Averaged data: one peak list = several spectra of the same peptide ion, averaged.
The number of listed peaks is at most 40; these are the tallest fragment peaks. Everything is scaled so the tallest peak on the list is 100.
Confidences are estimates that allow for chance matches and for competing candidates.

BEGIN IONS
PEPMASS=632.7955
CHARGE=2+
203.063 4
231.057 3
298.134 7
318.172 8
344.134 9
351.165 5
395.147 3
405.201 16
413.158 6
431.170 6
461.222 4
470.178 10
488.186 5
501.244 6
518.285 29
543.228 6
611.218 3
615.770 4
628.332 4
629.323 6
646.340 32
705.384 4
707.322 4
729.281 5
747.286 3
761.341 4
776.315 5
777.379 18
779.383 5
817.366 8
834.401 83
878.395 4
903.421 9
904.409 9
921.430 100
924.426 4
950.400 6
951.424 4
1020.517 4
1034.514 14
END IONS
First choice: DDLSGMQLSGNK, almost certain, 99%
Bonds covered: 8 of 11
Identified fragments: y3 318.172, y4 405.201, y5 518.285, y6 646.340, y7 777.379, y8 834.401, y9 921.430, y9++ 461.222, y10 1034.514, b2 231.057, b4 431.170, b5 488.186, b7 747.286, y6-H2O 628.332, y8-NH3 817.366, y9-H2O 903.421, y9-NH3 904.409, b4-H2O 413.158, b5-H2O 470.178, b7-H2O 729.281, a2 203.063

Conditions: In terms of species, the sample is from Zea mays. Fragmentation: CID.